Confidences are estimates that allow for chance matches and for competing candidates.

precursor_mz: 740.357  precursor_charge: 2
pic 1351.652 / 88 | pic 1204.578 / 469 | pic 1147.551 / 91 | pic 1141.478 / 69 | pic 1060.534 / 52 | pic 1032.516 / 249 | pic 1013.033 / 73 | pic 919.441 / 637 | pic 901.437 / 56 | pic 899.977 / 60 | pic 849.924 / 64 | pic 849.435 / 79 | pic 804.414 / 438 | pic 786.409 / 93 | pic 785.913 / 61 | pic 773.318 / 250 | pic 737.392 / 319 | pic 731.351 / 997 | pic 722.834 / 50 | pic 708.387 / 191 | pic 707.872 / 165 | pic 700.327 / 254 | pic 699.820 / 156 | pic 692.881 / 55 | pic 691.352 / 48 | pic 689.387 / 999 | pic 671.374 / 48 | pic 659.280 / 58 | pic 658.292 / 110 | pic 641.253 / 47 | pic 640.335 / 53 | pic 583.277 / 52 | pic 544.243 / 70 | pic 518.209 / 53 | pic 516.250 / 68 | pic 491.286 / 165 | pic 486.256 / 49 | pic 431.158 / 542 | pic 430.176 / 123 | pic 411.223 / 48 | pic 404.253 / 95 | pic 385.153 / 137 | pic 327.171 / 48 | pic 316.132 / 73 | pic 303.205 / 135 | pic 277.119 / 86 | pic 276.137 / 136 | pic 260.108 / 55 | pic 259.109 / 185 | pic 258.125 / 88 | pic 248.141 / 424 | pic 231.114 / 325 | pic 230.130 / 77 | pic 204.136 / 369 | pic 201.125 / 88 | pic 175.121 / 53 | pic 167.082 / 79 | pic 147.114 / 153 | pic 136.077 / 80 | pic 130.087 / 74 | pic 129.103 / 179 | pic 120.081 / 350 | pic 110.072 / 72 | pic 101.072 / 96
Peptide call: QFGDLDDPTSTVGK [very high, 99%]
Modifications: none
Source protein: 4Fe-4S ferredoxin-type, iron-sulphur binding domain protein (DEACI_2563, A0A8S0WGH5)
Residues: 161-174
Organism: Acididesulfobacillus acetoxydans
Stretches of unproven order: D4-L5, P8-T9
Fragment annotation:
101.07  a1
120.08  imm F
129.10  y1-H2O
130.09  y1-NH3
147.11  y1
201.13  int. TV
204.14  y2
248.14  a2
258.13  b2-H2O
259.11  b2-NH3
276.14  b2
303.21  y3
316.13  b3-NH3
404.25  y4
430.18  b4-H2O
431.16  b4-NH3
486.26  int. PTSTV
491.29  y5
544.24  b5-NH3
658.29  b6-H2O
671.37  y7-H2O
689.39  y7
731.35  precursor-H2O(2+)
773.32  b7-H2O
786.41  y8-H2O
804.41  y8
901.44  y9-H2O
919.44  y9
1147.55  y11
1204.58  y12
1351.65  y13

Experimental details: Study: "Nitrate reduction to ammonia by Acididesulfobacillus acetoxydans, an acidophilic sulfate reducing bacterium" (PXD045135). The sample was prepared from Acididesulfobacillus acetoxydans. Recorded for this sample: strain: DSM 29876; material: cells; medium: anoxic basal medium with glycerol and yeast extract; time: mid-exponential phase; treatment: nitrate as electron acceptor (20 mM nitrate). Cleaved with trypsin. How were the spectra acquired? On Orbitrap Exploris 480, using HCD.